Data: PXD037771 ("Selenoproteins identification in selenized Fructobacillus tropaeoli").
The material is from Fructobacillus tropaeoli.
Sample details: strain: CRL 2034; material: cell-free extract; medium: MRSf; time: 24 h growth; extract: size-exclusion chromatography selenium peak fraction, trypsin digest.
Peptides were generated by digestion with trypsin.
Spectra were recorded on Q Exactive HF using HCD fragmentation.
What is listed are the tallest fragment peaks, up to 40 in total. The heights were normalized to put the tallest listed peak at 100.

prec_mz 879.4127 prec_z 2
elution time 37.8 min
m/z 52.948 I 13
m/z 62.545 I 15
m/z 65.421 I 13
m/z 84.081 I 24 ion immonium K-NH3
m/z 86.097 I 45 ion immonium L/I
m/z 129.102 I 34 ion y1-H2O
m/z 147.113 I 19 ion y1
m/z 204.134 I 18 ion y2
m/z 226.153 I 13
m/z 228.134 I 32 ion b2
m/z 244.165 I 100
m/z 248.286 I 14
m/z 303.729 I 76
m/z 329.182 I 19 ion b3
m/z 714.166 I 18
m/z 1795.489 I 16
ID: INTMTEDAHLNENAGK
Posterior probability: 0.90
Formula: C71H116N22O28S
Precursor error: +3.3 ppm
Matched intensity: 41%
Bond coverage: 4 of 15
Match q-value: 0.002
Protein match: Valine--tRNA ligase (valS, A0A3F3GZL7)
Position in protein: 306-321
Species: Fructobacillus tropaeoli